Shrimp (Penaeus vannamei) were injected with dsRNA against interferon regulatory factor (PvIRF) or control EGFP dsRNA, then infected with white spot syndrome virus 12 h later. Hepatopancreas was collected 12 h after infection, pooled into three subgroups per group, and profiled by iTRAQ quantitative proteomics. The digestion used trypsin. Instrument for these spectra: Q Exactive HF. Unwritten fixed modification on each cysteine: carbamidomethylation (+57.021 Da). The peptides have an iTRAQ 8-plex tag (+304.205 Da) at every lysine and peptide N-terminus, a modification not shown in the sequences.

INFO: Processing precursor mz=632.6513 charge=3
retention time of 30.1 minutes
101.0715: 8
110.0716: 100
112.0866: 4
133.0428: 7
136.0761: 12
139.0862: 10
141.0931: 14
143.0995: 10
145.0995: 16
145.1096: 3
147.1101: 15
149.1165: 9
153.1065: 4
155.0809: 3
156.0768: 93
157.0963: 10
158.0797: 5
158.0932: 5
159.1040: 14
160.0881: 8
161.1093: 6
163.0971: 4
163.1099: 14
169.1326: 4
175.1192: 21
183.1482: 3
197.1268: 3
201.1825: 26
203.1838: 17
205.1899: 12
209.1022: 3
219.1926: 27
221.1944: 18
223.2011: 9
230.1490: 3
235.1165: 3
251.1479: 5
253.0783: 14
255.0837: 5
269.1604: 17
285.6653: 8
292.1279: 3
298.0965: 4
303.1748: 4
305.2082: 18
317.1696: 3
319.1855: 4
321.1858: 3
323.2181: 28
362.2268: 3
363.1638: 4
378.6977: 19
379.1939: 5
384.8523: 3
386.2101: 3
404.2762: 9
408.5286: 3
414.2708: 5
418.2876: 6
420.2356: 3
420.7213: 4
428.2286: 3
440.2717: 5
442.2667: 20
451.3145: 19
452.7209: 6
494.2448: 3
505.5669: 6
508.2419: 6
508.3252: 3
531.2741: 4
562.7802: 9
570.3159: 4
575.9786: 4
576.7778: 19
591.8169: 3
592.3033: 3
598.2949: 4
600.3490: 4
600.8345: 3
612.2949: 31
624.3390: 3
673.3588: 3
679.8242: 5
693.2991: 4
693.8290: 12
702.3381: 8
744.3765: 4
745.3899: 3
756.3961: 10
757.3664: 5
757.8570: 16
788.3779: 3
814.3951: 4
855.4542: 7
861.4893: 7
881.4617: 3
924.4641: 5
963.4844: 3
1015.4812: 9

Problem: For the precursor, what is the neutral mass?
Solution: 1894.932 Da, found by subtracting 1.00728 from the m/z and multiplying the difference by 3.

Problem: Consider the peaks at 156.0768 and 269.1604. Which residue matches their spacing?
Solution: The two peaks differ by 113.0836; this matches leucine or isoleucine (L/I), residue mass 113.0841.

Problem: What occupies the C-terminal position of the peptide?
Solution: The residue is histidine (H).

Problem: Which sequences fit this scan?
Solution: HQADVCHAYQILH
Chance of being right: 0.99
Alternative assignments: none found

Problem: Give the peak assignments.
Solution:
101.07: Imm-Q
110.07: Imm-H
133.04: Imm-C(cam)
136.08: Imm-Y
156.08: y1
209.10: int(HA)
251.15: y2-H2O
269.16: y2
285.67: b2^2+
292.13: int(YQ)
298.10: int(CH)
305.21: whole tag
321.19: b3^2+
363.16: int(AYQ)
378.70: b4^2+
414.27: a1
428.23: b5^2+
442.27: b1
508.24: b6^2+
570.32: b2
576.78: b7^2+
612.29: b8^2+
624.34: b3-NH3
673.36: y5
693.83: b9^2+
756.40: b4
757.86: b10^2+
814.40: b11^2+
855.45: b5
881.46: y7
1015.48: b6

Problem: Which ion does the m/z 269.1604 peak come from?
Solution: m/z 269.1604, ion y2, the last 2 residues (LH), charge 1+.